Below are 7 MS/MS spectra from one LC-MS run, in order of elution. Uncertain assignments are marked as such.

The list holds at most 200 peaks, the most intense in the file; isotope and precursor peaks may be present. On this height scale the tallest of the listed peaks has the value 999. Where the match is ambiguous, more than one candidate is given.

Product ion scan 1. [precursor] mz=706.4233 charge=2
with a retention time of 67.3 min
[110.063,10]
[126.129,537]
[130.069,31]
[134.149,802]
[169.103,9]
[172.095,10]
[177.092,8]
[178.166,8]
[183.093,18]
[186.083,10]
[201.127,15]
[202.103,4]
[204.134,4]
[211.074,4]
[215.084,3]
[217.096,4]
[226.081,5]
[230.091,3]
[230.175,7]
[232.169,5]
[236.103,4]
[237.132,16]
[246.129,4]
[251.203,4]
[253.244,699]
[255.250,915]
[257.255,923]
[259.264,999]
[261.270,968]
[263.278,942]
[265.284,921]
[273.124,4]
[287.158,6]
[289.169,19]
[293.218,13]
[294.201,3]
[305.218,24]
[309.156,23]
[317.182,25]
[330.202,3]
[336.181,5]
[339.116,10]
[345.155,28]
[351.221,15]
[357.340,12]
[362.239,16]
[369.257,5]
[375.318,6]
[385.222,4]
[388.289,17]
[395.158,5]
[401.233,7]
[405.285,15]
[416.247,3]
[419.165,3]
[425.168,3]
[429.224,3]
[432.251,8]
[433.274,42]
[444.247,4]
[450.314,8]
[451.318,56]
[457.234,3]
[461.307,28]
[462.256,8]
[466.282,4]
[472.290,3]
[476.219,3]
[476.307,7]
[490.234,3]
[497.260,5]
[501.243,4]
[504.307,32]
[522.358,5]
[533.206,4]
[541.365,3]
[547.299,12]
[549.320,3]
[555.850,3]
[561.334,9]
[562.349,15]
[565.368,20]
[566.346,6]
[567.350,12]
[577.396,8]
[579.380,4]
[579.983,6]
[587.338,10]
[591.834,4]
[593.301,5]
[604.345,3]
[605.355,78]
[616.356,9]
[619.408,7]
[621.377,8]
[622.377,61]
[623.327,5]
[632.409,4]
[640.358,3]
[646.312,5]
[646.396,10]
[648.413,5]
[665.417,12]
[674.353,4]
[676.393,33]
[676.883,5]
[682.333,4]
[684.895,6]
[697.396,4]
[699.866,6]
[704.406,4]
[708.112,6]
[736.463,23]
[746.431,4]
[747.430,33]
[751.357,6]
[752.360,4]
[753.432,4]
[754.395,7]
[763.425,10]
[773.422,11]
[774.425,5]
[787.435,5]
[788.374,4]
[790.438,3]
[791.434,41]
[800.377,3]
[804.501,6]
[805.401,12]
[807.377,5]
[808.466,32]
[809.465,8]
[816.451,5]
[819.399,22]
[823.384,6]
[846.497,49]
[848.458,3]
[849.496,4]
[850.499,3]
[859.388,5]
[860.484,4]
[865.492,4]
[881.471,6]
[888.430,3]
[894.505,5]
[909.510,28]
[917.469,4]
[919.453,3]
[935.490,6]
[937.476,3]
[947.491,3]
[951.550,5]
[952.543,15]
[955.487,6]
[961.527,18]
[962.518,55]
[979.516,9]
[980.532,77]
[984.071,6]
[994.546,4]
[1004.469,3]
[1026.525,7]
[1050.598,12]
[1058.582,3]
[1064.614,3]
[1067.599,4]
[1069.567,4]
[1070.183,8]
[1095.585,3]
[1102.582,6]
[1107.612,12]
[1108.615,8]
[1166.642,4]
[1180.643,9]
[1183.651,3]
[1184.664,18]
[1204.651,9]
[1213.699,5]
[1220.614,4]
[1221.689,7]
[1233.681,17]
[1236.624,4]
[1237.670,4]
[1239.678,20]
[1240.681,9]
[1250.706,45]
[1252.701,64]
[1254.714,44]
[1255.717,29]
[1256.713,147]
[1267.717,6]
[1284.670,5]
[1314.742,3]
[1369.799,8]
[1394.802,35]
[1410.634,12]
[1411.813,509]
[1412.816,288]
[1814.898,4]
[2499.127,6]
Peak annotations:
451.318 y1
566.346 y2
665.417 y3
736.463 y4
951.550 y6
1050.598 y7
362.239 b1
461.307 b2
562.349 b3
676.393 b4
747.430 b5
846.497 b6
961.527 b7
549.320 y2-NH3
126.129 reporter
134.149 reporter
Sequence: (+304.21)-GVTNAVDK(+304.21), probability 0.90
Measured neutral mass: 1410.832 Da
Probably co-isolated: (+304.21)-QATWGNK(+304.21) [z=2] - b2 504.307, b3 605.355, b4 791.434, y4 808.466, b5 848.458, y5 909.510

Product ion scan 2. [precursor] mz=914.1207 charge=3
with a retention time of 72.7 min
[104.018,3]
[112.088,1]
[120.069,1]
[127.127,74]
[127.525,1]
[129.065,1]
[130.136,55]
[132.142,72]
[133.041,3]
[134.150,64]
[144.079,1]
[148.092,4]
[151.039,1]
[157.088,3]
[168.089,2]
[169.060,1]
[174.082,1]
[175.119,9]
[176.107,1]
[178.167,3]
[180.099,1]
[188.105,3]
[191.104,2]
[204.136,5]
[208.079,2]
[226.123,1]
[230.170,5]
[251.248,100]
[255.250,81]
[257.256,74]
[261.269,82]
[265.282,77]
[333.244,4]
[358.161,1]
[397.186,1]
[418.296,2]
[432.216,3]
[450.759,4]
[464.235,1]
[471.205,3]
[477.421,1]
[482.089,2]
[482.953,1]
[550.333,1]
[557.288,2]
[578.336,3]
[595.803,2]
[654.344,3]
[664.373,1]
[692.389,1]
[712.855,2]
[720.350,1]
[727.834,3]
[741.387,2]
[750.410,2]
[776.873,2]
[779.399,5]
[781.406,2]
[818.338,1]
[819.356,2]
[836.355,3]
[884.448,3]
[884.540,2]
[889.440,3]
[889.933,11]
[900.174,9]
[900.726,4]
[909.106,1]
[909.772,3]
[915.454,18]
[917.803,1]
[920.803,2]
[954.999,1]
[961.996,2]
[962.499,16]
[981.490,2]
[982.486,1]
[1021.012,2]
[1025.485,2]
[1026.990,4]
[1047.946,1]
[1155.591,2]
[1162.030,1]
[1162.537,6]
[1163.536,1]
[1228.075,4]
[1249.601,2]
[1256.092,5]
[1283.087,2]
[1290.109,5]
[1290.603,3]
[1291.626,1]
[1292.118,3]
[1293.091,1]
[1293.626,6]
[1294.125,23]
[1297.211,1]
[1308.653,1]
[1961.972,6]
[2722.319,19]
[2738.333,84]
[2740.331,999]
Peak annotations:
175.119 y1
188.105 y3++
432.216 y4
818.338 y7
654.344 y9++
776.873 y11++
889.440 y13++
1961.972 y15
981.490 y15++
1162.030 y18++
418.296 b1
578.336 b2
779.399 b4
961.996 b12++
550.333 a2
664.373 a3
2740.331 parent
112.088 imm(R-NH3)
127.127 reporter
130.136 reporter
132.142 reporter
134.150 reporter
Sequence: (+304.21)-LC(+57.02)NSPSPQMNGK(+304.21)PC(+57.02)EGEAR, probability 0.60 / anything else, probability 0.40
Measured neutral mass: 2739.340 Da

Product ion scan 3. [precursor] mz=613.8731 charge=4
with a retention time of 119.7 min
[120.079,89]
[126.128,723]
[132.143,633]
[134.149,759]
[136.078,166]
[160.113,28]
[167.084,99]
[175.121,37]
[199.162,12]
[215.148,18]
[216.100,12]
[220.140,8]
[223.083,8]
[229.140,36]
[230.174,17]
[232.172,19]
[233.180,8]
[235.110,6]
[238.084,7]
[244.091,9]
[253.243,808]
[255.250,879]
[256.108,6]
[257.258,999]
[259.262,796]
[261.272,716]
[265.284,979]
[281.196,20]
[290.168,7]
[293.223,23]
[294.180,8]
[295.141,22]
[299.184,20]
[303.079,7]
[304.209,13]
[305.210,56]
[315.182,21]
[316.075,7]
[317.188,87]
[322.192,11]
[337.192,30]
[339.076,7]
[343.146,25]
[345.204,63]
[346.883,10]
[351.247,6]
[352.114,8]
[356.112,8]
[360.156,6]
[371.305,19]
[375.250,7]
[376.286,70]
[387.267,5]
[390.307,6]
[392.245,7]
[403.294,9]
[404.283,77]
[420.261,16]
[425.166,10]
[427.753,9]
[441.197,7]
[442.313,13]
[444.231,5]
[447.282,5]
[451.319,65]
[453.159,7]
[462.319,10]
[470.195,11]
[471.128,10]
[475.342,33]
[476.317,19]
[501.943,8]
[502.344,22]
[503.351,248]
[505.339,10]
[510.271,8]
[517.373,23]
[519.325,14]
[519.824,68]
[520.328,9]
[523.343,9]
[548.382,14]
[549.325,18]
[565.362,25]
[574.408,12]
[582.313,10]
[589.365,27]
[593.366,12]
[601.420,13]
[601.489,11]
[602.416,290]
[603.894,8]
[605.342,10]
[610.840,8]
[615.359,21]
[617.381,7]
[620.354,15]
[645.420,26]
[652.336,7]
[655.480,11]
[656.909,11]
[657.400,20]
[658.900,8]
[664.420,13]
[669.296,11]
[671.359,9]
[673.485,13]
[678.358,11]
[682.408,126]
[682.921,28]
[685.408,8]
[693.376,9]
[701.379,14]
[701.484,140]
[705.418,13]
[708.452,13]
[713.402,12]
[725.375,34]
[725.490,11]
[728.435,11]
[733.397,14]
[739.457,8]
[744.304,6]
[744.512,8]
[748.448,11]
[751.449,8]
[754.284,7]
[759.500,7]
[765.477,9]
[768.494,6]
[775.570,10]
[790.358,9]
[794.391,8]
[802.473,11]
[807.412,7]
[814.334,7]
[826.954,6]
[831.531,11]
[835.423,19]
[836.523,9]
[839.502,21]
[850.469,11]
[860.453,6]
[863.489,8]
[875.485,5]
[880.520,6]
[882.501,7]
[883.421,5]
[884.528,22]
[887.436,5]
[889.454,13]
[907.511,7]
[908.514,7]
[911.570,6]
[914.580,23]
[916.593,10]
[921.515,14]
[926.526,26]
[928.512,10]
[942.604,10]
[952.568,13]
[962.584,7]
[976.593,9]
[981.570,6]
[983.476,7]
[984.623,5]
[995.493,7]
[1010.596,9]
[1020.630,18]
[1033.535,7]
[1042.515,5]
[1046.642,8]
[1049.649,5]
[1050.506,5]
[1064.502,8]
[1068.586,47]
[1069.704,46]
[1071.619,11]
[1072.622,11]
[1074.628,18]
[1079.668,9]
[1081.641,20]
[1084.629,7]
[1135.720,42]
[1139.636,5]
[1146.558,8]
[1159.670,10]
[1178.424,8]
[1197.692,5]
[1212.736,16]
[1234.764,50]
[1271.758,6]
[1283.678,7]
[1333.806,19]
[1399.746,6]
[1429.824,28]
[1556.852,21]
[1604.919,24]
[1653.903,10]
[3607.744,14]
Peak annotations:
451.319 y1
565.362 y2
392.245 b1
519.824 b4++
1234.764 b6
682.408 b7++
759.500 y4-H2O
831.531 y5-NH3
1020.630 b4-H2O
126.128 reporter
132.143 reporter
134.149 reporter
520.328 b4++ iso1
Sequence: (+304.21)-SVK(+304.21)DPVEIQALVNK(+304.21), probability 0.90
Measured neutral mass: 2451.463 Da

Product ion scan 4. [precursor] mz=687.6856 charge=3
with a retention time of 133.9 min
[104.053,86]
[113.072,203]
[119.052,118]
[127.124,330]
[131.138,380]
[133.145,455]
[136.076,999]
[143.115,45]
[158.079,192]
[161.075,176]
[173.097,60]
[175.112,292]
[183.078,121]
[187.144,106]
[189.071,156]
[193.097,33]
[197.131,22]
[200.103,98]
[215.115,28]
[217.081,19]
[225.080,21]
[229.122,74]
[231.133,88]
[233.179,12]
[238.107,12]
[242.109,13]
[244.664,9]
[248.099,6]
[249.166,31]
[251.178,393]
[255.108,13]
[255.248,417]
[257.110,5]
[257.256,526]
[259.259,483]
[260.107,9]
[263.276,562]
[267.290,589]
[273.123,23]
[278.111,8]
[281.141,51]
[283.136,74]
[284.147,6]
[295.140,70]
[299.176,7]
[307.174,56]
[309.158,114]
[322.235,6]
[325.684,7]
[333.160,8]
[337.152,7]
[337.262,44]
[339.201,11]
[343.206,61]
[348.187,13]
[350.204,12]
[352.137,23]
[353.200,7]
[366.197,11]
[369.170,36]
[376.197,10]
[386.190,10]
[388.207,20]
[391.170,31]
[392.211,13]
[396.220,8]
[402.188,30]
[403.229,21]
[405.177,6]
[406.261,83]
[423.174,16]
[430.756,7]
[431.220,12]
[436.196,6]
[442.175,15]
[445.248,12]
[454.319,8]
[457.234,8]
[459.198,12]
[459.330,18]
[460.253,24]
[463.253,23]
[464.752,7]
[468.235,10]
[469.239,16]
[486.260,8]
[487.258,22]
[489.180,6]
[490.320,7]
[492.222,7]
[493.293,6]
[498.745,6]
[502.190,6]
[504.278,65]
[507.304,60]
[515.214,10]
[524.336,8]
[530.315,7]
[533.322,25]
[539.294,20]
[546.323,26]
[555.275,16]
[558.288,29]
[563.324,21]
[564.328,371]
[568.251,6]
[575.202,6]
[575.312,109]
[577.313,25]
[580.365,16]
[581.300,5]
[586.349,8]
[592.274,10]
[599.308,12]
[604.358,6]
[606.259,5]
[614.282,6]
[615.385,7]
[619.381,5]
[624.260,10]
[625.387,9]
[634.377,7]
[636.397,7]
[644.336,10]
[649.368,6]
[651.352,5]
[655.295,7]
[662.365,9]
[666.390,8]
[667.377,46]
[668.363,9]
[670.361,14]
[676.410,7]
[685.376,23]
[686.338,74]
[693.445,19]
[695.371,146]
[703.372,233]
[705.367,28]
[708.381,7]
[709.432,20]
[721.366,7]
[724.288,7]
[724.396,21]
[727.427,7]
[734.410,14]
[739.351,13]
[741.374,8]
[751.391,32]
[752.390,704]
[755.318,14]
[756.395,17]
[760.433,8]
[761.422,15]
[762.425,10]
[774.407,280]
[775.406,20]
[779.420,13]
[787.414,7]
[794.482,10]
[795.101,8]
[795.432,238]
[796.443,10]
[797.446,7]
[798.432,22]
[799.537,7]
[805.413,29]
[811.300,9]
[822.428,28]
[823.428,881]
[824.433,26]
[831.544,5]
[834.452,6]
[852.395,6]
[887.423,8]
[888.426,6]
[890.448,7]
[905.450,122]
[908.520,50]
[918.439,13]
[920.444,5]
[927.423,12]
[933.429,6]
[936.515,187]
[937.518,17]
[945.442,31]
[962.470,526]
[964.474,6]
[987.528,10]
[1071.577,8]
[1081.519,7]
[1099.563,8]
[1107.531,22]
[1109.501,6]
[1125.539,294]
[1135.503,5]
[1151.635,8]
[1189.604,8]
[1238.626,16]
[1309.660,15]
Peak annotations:
403.229 y3
504.278 y4
575.312 y5
703.372 y6
774.407 y7
905.450 y8
962.470 y9
1125.539 y10
1238.626 y11
1309.660 y12
406.261 b1
507.304 b2
564.328 b3
695.371 b4
752.390 b5
823.428 b6
936.515 b7
1099.563 b8
273.123 y2-NH3
486.260 y4-H2O
558.288 y5-NH3
756.395 y7-H2O
945.442 y9-NH3
1107.531 y10-H2O
546.323 b3-H2O
805.413 b6-H2O
667.377 a4
724.396 a5
795.432 a6
908.520 a7
1071.577 a8
200.103 AQ internal
260.107 MGA internal
104.053 imm(M)
136.076 imm(Y)
127.124 reporter
131.138 reporter
133.145 reporter
775.406 y7 iso1
824.433 b6 iso1
937.518 b7 iso1
Sequence: (+304.21)-TTGMGAIYGMAQATIDR, probability 0.99
Source protein: Sphingosine-1-phosphate lyase 1 (Sgpl1, A0A9J7F126) | Protein positions: 587-603 | Measured neutral mass: 2060.035 Da

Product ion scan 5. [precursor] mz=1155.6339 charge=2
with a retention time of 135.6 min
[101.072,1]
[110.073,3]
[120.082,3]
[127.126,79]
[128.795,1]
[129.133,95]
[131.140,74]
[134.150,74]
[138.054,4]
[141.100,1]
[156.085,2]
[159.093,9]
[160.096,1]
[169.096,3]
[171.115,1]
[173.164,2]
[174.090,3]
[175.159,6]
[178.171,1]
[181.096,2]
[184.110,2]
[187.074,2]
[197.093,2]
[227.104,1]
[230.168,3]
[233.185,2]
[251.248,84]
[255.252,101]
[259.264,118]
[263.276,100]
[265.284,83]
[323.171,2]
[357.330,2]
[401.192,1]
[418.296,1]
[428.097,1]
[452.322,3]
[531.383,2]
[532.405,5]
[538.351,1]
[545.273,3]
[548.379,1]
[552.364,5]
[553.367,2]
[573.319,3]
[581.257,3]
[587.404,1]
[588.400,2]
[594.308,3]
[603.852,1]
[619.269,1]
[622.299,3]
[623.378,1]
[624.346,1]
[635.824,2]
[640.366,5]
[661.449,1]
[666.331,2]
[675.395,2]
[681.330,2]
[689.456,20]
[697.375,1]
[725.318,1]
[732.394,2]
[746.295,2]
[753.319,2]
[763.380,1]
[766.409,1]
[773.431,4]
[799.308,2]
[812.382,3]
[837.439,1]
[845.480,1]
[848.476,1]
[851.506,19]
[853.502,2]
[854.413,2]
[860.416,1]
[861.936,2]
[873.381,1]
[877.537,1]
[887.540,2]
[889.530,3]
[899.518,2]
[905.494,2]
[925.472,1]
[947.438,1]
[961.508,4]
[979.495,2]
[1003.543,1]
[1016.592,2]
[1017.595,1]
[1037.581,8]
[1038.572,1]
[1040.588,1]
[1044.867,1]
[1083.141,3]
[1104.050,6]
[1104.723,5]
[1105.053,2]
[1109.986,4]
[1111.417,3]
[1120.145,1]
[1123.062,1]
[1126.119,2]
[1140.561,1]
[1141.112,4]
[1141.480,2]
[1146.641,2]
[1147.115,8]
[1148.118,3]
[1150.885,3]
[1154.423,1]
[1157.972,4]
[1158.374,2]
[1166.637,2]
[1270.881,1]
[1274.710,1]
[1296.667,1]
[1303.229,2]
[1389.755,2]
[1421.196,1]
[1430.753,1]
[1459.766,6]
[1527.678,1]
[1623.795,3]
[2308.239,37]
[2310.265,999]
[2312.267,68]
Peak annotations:
552.364 y2
851.506 y5
1037.581 y6
861.936 y12++
418.296 b1
531.383 b2
588.400 b3
689.456 b4
887.540 b6
1016.592 b7
1459.766 b10
1146.641 parent-H2O++
1147.115 parent-NH3++
2310.265 parent
101.072 imm(Q)
159.093 imm(W)
127.126 reporter
129.133 reporter
131.140 reporter
134.150 reporter
160.096 imm(W) iso1
553.367 y2 iso1
1017.595 b7 iso1
Sequence: (+304.21)-LLGTPTEEQWPAMTK(+304.21), probability 0.60 / anything else, probability 0.40
Measured neutral mass: 2309.253 Da

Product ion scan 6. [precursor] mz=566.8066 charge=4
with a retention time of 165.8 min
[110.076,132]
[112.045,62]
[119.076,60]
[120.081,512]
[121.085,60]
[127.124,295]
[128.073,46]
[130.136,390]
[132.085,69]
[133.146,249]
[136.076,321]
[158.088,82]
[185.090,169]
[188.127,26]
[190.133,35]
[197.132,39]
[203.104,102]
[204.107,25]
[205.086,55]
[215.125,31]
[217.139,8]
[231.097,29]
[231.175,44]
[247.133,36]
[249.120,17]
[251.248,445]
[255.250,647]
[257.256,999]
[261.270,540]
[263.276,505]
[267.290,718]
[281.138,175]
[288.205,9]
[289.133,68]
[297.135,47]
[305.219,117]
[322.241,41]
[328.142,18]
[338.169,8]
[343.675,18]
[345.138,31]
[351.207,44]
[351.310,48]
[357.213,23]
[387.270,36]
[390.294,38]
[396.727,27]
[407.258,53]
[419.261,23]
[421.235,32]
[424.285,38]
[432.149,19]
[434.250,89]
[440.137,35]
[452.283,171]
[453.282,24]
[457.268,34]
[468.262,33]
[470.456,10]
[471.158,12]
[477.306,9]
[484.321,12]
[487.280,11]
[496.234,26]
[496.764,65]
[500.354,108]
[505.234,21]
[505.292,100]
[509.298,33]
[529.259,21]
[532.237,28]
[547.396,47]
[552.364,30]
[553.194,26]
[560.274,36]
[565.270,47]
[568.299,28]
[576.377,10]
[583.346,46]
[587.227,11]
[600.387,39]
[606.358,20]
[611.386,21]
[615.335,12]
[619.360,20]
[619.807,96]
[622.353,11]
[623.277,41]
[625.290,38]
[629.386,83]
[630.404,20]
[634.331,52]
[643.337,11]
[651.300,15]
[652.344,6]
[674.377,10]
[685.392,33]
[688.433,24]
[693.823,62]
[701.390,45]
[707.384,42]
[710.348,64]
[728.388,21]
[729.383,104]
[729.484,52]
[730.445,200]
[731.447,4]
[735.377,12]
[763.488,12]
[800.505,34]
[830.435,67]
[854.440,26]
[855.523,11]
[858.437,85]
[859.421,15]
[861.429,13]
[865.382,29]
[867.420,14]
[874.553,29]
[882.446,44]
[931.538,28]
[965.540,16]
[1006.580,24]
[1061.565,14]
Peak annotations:
552.364 y2
434.250 b1
505.292 b2
634.331 b3
735.377 b4
882.446 b5
1006.580 y6-H2O
487.280 b2-H2O
707.384 a4
120.081 imm(F)
127.124 reporter
130.136 reporter
133.146 reporter
121.085 imm(F) iso1
Sequence: (+304.21)-EAETFPFNPFDLTK(+304.21), probability 0.90
Source protein: Catalase (Cat, G3GYY6) | Protein positions: 316-329 | Measured neutral mass: 2263.197 Da

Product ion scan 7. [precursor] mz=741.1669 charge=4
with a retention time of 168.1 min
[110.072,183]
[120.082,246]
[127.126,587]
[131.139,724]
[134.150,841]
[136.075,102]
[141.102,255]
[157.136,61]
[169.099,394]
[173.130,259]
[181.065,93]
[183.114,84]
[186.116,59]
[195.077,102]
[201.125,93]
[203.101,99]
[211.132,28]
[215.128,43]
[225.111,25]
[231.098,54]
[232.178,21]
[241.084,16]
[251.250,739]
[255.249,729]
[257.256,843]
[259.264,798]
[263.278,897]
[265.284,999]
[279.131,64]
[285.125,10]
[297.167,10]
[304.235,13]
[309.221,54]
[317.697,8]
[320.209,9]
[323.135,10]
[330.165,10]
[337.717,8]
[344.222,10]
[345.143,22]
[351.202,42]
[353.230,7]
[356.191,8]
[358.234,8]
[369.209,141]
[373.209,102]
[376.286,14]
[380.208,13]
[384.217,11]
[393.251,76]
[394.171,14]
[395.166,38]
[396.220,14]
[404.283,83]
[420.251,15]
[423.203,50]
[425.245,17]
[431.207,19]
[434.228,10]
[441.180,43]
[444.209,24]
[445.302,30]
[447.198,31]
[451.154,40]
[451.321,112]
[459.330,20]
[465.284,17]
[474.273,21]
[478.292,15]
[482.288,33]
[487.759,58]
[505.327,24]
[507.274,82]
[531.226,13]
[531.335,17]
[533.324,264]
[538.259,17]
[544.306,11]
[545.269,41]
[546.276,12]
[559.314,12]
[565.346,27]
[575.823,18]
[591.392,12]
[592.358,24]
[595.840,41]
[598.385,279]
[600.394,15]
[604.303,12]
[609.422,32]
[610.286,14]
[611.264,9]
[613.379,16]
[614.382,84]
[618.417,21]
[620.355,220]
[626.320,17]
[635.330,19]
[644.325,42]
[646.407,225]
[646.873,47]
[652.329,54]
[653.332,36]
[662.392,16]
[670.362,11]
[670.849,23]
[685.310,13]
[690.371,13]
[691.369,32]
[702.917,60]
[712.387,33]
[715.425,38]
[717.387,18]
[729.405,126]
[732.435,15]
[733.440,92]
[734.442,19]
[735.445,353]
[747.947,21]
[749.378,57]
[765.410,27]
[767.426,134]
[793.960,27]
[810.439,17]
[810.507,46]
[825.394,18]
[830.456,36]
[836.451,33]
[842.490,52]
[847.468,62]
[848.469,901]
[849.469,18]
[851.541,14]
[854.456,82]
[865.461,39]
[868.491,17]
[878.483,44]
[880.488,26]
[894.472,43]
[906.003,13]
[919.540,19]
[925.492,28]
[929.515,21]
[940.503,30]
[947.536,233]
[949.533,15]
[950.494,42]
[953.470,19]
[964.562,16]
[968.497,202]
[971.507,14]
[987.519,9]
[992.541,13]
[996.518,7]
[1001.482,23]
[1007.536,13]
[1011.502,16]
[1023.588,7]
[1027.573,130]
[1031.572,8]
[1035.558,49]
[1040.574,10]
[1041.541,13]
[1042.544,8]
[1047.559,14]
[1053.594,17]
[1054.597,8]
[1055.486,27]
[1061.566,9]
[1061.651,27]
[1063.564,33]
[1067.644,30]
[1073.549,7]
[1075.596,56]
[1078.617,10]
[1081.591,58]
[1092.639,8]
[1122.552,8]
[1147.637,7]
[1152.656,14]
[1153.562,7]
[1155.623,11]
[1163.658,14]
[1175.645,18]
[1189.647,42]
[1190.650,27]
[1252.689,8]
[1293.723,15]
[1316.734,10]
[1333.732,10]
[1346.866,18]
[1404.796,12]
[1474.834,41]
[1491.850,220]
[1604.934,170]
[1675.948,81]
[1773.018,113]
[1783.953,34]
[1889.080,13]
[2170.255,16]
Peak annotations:
451.321 y1
598.385 y2
735.445 y3
1061.651 y6
595.840 y7++
1404.796 y9
702.917 y9++
1491.850 y10
1604.934 y11
1675.948 y12
1773.018 y13
810.439 y19+++
404.283 b1
533.324 b2
646.407 b3
733.440 b4
848.469 b5
947.536 b6
1075.596 b7
1189.647 b8
1474.834 y10-NH3
793.960 y11-H2O++
715.425 b4-H2O
830.456 b5-H2O
929.515 b6-H2O
376.286 a1
505.327 a2
618.417 a3
919.540 a6
330.165 ELS internal
345.143 TEN internal
444.209 TENV internal
110.072 imm(H)
120.082 imm(F)
127.126 reporter
131.139 reporter
134.150 reporter
734.442 b4 iso1
849.469 b5 iso1
1190.650 b8 iso1
Sequence: (+304.21)-VELSDVQNPAISITENVLHFK(+304.21), probability 0.99
Source protein: Very-long-chain (3R)-3-hydroxyacyl-CoA dehydratase (Hacd3, A0A8C2MJV0) | Protein positions: 23-43 | Measured neutral mass: 2960.638 Da

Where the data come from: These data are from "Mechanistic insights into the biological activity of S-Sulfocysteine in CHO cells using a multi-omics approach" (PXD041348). organism=Cricetulus griseus. Conditions of this sample: run type: fraction series; strain: CHO-K1 GS; material: cells; extract: tryptic peptides, high pH reversed-phase fraction; fraction: fraction 3. enzyme=trypsin. The mass spectrometer used for acquisition was timsTOF Pro.